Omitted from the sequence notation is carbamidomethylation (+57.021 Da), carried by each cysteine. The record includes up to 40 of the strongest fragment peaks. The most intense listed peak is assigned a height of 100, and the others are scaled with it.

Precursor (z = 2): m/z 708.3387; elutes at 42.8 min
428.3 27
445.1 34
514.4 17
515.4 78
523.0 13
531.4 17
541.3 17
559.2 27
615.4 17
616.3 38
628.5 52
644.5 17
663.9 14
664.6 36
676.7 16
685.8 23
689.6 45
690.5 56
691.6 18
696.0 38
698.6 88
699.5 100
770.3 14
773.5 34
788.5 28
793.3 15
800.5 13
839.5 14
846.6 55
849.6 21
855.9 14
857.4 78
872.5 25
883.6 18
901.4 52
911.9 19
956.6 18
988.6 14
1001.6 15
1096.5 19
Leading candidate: ALCDVGTAISCSR[+6.0201] (secure)
Modifications: a heavy SILAC label on R13; Formula: C49[13C]6H96N18O21S2; Calculated monoisotopic mass: 1414.6640 Da; Mass error: -0.8 ppm; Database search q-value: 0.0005; From protein: Vitamin K epoxide reductase complex subunit 1 (Vkorc1, Q9CRC0); Position in protein: 41-53; Organism: Mus musculus; Precursor neutral mass: 1414.663 Da; Residues the ladder does not order: A1-D4, T7-A8, C11-R13
Annotation: 428.3 y3, 515.4 y4, 531.4 a5, 541.3 b5-H2O, 559.2 b5, 616.3 b6, 628.5 y5, 770.3 b8-H2O, 788.5 b8, 800.5 y7, 839.5 y8-H2O, 857.4 y8, 883.6 b9-H2O, 901.4 b9, 956.6 y9, 988.6 b10

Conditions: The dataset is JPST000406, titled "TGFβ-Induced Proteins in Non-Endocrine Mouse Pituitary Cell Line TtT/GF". Sample source (organism): Mus musculus. Experimental condition: strain: TtT/GF; material: cultured cells; silac mix: vehicle (light) and SB431542 TGFβ receptor I inhibitor (heavy); fraction: fraction 7. Proteolytic enzyme: trypsin. Instrument of acquisition: LTQ Orbitrap. Fragment m/z values are accurate only to about 0.5.